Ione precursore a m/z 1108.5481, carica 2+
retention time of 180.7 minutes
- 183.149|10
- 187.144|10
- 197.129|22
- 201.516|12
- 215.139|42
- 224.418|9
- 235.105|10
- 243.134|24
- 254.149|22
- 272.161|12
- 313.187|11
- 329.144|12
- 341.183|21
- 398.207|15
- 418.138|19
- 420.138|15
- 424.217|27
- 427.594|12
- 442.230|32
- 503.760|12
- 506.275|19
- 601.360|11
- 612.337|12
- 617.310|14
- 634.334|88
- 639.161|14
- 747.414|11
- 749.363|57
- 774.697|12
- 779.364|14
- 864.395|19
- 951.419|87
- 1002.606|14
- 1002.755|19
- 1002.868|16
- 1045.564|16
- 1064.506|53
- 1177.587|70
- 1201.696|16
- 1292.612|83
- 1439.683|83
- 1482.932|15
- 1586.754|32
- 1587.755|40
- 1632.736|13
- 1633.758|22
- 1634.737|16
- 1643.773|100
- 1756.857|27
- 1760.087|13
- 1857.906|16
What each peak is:
* 506.275 = y_4
* 634.334 = y_5 +Q
* 749.363 = y_6 +D
* 864.395 = y_7 +D
* 951.419 = y_8 +S
* 1064.506 = y_9 +I
* 1177.587 = y_10 +L
* 1292.612 = y_11 +D
* 1439.683 = y_12 +F
* 1586.754 = y_13 +F
* 1643.773 = y_14 +G
* 1756.857 = y_15 +L
* 1857.906 = y_16 +T
* 215.139 = b_2 +LT
* 272.161 = b_3 +G
* 617.310 = y_5-17
* 197.129 = b_2-18
* 254.149 = b_3-18
* 341.183 = b_4-18
* 442.230 = b_5-18
* 612.337 = b_7-18
* 187.144 = a_2
* 1587.755 = y_13 isotope
Match: LTGSTLGFFDLISDDQSIMR
Confidence in the match: 99%
Alternative assignments: none found
Molecular formula: C97H154N24O33S
Monoisotopic mass: 2215.0831 Da
Precursor error: -0.6 ppm
Intensity explained: 70%
Cleavages seen: 15 of 19
Protein: histidine kinase (CT0531, Q8KF01)
Residues: 179-198
Protein's organism: Chlorobaculum tepidum
Neutral mass: 2215.082 Da
Order not fixed by the main ion series: L1-T2, S17-R20

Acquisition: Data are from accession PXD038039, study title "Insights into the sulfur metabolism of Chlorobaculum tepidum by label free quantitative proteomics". The specimen is from Chlorobaculum tepidum TLS. Conditions of this sample: material: whole cell lysate; time: 40 hours post incubation. Digestion was done with trypsin. Fragmentation = HCD.